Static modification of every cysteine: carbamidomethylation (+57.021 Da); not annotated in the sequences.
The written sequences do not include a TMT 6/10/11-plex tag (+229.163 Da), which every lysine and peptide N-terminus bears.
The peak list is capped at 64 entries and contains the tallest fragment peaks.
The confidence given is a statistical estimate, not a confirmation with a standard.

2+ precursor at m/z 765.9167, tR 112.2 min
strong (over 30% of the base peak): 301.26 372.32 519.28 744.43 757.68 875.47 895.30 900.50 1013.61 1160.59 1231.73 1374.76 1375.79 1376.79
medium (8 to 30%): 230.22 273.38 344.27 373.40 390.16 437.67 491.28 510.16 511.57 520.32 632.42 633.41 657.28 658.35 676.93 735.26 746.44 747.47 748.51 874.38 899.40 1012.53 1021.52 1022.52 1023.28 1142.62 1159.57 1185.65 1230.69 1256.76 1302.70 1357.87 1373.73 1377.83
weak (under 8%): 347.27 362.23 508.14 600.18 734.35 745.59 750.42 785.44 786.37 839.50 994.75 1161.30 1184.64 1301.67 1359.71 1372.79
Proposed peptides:
  AAFLNQFYATR, almost certain, 99%
Modified residues: only the fixed ones; Elemental formula: C69[13C]4H108N17[15N]O18; Precursor error: -0.3 ppm; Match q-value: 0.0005; Residues the ladder does not order: A9-R11
Peak assignments: y3 at 347.27, y4 at 510.16, y5 at 657.28, y6 at 785.44, y7 at 899.40, y8 at 1012.53, y9 at 1159.57, y10 at 1230.69, b1 at 301.26, b2 at 372.32, b3 at 519.28, b4 at 632.42, b5 at 746.44, b6 at 874.38, b7 at 1021.52, b8 at 1184.64, y9-NH3 at 1142.62, a1 at 273.38, a2 at 344.27, a3 at 491.28, b2 13C at 373.40, b3 13C at 520.32

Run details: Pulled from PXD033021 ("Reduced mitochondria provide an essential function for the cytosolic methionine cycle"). Biological source: Paratrimastix pyriformis. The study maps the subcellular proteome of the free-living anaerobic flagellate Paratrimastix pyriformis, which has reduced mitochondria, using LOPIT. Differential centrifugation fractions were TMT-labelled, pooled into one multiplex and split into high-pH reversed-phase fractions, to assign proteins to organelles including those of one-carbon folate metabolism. Sample conditions: material: cells; tmt channels: differential centrifugation subcellular fractions (LOPIT). The protease used was trypsin. Spectra from Orbitrap Fusion, fragmentation method CID. Low-resolution MS/MS; allow 0.5 m/z on fragment masses.